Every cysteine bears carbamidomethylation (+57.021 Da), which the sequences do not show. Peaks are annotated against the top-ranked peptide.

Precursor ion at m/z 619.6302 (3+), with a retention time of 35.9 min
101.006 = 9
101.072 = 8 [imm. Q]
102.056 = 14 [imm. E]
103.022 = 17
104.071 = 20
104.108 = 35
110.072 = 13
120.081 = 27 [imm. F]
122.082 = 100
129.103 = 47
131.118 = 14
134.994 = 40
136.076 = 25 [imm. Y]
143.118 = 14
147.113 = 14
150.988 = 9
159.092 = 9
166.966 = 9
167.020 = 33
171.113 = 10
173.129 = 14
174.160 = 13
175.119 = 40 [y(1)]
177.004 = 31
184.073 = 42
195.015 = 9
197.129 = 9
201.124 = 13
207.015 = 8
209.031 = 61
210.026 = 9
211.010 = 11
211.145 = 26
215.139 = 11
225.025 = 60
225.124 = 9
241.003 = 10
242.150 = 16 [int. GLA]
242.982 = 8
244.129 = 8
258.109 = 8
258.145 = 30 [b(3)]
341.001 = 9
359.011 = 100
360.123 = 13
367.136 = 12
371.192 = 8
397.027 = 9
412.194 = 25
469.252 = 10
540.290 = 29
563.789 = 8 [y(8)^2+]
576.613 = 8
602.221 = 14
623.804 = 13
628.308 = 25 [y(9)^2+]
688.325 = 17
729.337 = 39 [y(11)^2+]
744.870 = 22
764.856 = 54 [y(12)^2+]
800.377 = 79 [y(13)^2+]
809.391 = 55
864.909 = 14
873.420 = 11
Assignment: SGLAASDEQEFYRVER
How sure: fairly confident, 90%
Mods: none; Matched intensity: 25%; Bonds covered: 6 of 15; Organism: Macrostomum lignano; Observed mass: 1855.869 Da

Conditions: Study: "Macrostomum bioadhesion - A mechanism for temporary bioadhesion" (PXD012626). The specimen is from Macrostomum lignano. Recorded for this sample: strain: DV1. The protease used was trypsin. For these measurements the instrument was Q Exactive and fragmentation was done by HCD.